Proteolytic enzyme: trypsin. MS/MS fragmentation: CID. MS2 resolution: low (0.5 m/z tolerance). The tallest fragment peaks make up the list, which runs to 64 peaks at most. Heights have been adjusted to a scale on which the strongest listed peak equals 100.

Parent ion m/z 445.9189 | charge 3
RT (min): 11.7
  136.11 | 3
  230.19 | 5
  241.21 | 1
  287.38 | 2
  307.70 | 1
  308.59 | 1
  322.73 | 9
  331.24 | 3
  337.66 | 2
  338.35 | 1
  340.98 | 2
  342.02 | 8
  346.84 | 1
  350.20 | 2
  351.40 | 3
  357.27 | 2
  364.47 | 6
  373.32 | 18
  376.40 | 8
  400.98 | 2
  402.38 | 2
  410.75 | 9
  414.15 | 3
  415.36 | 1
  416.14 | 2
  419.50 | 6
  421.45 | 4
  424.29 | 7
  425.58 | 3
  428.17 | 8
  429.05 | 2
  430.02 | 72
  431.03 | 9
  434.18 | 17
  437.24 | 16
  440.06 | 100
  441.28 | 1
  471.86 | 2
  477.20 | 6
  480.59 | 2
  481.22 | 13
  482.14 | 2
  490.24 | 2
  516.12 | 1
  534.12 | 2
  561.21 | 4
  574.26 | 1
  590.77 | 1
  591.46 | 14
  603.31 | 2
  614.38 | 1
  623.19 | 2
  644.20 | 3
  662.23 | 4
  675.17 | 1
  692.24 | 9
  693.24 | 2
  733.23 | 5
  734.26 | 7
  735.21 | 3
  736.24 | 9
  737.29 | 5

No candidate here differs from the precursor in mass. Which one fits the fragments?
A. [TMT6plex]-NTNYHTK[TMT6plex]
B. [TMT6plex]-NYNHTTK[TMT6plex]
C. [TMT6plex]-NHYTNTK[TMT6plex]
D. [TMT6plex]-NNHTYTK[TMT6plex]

Best fit: C

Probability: 98%
Fragment annotation: 376.40: y1, 477.20: y2, 591.46: y3, 692.24: y4, 428.17: y5++, 481.22: b2, 644.20: b3, 322.73: b3++, 373.32: b4++, 430.02: b5++, 440.06: prec-H2O+++, 136.11: imm Y, 482.14: b2 M+1, 693.24: y4 M+1